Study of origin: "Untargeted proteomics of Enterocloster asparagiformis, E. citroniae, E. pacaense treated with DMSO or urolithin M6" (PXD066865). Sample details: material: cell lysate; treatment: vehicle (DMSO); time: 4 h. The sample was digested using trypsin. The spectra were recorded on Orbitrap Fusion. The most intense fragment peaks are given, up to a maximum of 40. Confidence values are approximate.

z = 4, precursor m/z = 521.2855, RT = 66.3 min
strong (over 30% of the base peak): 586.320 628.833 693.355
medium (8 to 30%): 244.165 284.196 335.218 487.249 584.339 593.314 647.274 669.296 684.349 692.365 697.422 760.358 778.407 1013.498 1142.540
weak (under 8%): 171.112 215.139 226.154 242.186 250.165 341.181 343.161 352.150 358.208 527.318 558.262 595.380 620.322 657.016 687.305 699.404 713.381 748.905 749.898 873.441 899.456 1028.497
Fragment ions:
- 171.112: GL internal
- 226.154: y2-H2O
- 242.186: b2
- 244.165: y2
- 341.181: y3-NH3
- 343.161: NDI internal
- 358.208: y3
- 487.249: y4
- 527.318: b5
- 584.339: b6
- 586.320: y5
- 593.314: y10 2+
- 620.322: y11-NH3 2+
- 628.833: y11 2+
- 657.016: y18 3+
- 684.349: y12-H2O 2+
- 692.365: b13 2+
- 693.355: y12 2+
- 697.422: b7
- 699.404: y6
- 748.905: b14 2+
- 749.898: y13 2+
- 778.407: y14 2+
Interpretation: LKEGVGLEATRNDIVENPK
Conf.: 99%
Lower-ranked matches: nothing close
Elemental formula: C89H152N26O31 | Explained intensity: 75% | Backbone bonds with an ion: 12 of 18 | Precursor neutral mass: 2081.113 Da